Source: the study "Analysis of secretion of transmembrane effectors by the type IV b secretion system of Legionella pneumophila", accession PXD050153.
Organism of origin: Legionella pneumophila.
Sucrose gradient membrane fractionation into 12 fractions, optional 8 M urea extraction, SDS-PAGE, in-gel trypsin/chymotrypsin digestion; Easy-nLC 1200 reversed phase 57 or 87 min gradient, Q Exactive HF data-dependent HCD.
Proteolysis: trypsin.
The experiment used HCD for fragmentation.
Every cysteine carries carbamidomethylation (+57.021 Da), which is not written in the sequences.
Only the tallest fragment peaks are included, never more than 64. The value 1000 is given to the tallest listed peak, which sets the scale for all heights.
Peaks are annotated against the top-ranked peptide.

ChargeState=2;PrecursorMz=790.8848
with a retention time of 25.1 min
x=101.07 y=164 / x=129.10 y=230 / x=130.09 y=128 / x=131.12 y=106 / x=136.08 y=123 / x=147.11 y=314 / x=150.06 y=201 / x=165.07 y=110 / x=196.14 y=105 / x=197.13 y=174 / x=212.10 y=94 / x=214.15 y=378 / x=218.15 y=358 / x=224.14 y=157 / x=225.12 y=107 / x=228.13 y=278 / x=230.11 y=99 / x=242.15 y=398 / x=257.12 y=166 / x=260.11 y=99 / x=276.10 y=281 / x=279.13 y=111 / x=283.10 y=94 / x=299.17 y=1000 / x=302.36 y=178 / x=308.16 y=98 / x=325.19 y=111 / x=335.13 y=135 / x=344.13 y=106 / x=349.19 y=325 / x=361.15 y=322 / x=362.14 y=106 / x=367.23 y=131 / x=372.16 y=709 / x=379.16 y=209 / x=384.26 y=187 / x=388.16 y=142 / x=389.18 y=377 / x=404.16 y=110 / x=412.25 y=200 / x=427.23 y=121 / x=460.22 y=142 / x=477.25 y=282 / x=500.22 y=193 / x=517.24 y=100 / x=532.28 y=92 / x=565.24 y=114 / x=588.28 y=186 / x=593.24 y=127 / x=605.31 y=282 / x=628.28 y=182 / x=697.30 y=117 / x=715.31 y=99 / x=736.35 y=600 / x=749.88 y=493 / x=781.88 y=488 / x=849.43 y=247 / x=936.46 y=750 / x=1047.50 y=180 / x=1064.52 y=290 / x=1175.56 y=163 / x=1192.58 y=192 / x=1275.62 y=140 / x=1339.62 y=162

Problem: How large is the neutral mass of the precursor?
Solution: With 1.00728 as the proton mass, (m/z − 1.00728) × 2 = 1579.755 Da.

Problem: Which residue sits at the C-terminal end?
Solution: Lysine, K.

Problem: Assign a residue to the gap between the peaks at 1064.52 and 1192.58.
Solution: The gap equals 128.06 and corresponds to glutamine (Q), which has a residue mass of 128.06.

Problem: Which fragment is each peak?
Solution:
m/z 101.07: a1
m/z 129.10: y1-H2O
m/z 130.09: y1-NH3
m/z 147.11: y1
m/z 214.15: a2
m/z 218.15: y2
m/z 224.14: b2-H2O
m/z 225.12: b2-NH3
m/z 242.15: b2
m/z 257.12: internal QQ
m/z 260.11: internal MQ
m/z 276.10: internal M(+15.99)Q
m/z 325.19: b3-CH4SO
m/z 349.19: y3
m/z 372.16: b3-NH3
m/z 388.16: internal MQQ
m/z 389.18: b3
m/z 404.16: internal M(+15.99)QQ
m/z 460.22: y4-NH3
m/z 477.25: y4
m/z 500.22: b4-NH3
m/z 517.24: b4
m/z 588.28: y5-NH3
m/z 605.31: y5
m/z 628.28: b5-NH3
m/z 715.31: b6-NH3
m/z 736.35: y6
m/z 781.88: precursor-H2O^2
m/z 849.43: y7
m/z 936.46: y8
m/z 1047.50: y9-NH3
m/z 1064.52: y9
m/z 1175.56: y10-NH3
m/z 1192.58: y10
m/z 1275.62: y11-CH4SO
m/z 1339.62: y11

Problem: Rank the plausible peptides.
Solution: QLM(+15.99)QQSIMQQMAK, 99%

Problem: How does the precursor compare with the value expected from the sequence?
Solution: We calculate m/z 790.8833, so the error is +1.9 ppm.

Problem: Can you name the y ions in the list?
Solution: y1, y2, y3, y4, y5, y6, y7, y8, y9, y10 and y11.

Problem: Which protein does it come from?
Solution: DUF945 domain-containing protein (JBK99_07375, A0A4V4P5E0), residues 402 to 414 (other genes whose proteins hold it: 6).